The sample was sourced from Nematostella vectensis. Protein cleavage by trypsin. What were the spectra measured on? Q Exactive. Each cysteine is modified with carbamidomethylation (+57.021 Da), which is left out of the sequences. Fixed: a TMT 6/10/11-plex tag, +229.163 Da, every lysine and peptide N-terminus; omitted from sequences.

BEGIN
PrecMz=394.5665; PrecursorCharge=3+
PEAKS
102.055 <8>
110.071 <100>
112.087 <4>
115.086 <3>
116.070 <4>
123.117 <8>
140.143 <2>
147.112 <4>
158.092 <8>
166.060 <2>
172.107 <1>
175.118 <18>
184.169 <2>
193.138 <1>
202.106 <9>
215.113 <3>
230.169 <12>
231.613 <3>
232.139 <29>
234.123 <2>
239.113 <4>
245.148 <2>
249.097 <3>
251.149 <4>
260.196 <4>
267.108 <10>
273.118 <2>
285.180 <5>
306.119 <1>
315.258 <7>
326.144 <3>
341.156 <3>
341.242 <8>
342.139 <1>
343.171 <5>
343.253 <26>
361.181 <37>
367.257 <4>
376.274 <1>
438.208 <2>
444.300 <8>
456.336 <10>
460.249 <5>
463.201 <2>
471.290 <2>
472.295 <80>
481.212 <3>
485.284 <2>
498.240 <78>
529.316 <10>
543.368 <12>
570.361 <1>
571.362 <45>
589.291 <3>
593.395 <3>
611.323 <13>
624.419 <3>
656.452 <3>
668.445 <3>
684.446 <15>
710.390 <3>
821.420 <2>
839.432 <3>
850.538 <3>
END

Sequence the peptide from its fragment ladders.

In neutral form, the 3+ precursor at m/z 394.5665 has a mass of 1180.678 Da.

y ions, from the C-terminus, starting at water plus a proton (19.018):
y1 175.118: +156.100 = R
y2 232.139: +57.021 = G
y3 361.181: +129.042 = E
y4 498.240: +137.059 = H
y5 611.323: +113.083 = L/I
y6 710.390: +99.067 = V
y7 839.432: +129.042 = E
Step from the final y ion to the whole peptide (MH+): 342.25 = L/I with the terminal +229.16

Series: b; read from: N-terminus; start: a proton (1.007):
b1 343.253: +342.246 = L/I with the terminal +229.16
b2 472.295: +129.042 = E
b3 571.362: +99.067 = V
b4 684.446: +113.084 = L/I

The sequence assigned to this spectrum is IEVLHEGR, and its computed mass is 1180.677 Da. The ladders do not distinguish L from I.

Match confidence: 0.99
Labelled peaks:
* 102.055 = imm E
* 110.071 = imm H
* 112.087 = imm R-NH3
* 158.092 = y1-NH3
* 175.118 = y1
* 215.113 = y2-NH3
* 230.169 = intact tag
* 232.139 = y2
* 239.113 = internal HE-CO
* 249.097 = internal HE-H2O
* 251.149 = internal LH
* 267.108 = internal HE
* 315.258 = a1
* 343.171 = y3-H2O
* 343.253 = b1
* 361.181 = y3
* 444.300 = a2
* 472.295 = b2
* 481.212 = y4-NH3
* 498.240 = y4
* 543.368 = a3
* 571.362 = b3
* 611.323 = y5
* 656.452 = a4
* 684.446 = b4
* 710.390 = y6
* 821.420 = y7-H2O
* 839.432 = y7